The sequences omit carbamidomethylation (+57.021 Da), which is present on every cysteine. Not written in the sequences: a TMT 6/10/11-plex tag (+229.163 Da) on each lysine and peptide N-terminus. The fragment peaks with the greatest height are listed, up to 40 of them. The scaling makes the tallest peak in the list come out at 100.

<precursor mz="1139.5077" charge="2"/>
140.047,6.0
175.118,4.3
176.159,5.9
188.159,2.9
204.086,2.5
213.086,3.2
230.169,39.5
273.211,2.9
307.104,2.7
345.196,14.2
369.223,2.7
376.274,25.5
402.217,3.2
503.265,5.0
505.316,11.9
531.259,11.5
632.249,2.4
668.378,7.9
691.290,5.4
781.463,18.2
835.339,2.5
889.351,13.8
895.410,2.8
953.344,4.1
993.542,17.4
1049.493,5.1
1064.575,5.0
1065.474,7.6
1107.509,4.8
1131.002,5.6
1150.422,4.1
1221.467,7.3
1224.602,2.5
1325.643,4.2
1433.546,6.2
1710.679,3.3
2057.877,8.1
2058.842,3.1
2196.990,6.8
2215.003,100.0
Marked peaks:
  230.17 tag ion
  345.20 b(1)
  376.27 y(1)
  402.22 b(2)
  503.27 a(3)
  505.32 y(2)
  531.26 b(3)
  668.38 y(3)
  691.29 b(4)
  781.46 y(4)
  889.35 b(6)-CH4SO
  953.34 b(6)
  993.54 y(6)
  1064.58 y(7)
  1107.51 precursor-CH4SO++
  1150.42 b(8)-CH4SO
  1221.47 b(9)-CH4SO
  1224.60 y(8)
  1325.64 y(9)
  1433.55 b(11)-CH4SO
Candidate: DGECM(+15.99)DTCAPDLYEK
Confidence: 0.99
Formula: C88[13C]8H150N20[15N]2O35S3
Intensity explained: 54%
Protein's organism: Nematostella vectensis
Precursor neutral mass: 2277.001 Da

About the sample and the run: The origin of the sample is Nematostella vectensis. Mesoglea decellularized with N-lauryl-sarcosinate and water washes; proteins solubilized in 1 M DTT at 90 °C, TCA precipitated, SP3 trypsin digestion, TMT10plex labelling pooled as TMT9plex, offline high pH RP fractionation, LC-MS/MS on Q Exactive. Sample details: material: decellularized mesoglea (extracellular matrix). Protease for the digest: trypsin. For these measurements the instrument was Q Exactive.